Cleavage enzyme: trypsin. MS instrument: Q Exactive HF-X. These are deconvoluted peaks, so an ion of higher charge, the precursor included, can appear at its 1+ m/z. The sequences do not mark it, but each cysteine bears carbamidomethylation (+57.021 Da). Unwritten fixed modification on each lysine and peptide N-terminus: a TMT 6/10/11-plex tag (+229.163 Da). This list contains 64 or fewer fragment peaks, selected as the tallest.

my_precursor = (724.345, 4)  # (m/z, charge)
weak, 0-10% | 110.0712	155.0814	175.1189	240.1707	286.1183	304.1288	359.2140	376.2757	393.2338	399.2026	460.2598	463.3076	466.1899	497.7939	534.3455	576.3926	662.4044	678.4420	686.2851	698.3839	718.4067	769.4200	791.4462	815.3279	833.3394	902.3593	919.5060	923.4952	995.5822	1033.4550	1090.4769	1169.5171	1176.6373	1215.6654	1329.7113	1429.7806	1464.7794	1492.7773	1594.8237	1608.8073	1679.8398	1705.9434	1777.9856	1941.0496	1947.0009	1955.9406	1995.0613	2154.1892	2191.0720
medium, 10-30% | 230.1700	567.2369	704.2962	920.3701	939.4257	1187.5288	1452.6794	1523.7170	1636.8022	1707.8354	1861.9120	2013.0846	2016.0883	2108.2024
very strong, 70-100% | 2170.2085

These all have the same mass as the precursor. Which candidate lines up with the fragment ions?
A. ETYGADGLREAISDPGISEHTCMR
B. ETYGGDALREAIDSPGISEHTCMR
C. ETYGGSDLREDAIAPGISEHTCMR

C, that is, ETYGGSDLREDAIAPGISEHTCMR.

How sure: confident, 99%
Interpreted peaks: 175.1189 (y_1), 466.1899 (y_3), 567.2369 (y_4), 704.2962 (y_5), 833.3394 (y_6), 920.3701 (y_7), 1033.4550 (y_8), 1090.4769 (y_9), 1187.5288 (y_10), 1955.9406 (y_17), 359.2140 (b_1), 460.2598 (b_2), 939.4257 (b_7), 1452.6794 (b_11), 1523.7170 (b_12), 1636.8022 (b_13), 1707.8354 (b_14), 1861.9120 (b_16), 2191.0720 (b_19), 686.2851 (y_5-H2O), 815.3279 (y_6-H2O), 902.3593 (y_7-H2O), 1169.5171 (y_10-H2O), 1608.8073 (a_13), 1679.8398 (a_14), 155.0814 (PG internal), 110.0712 (H immonium), 230.1700 (whole tag)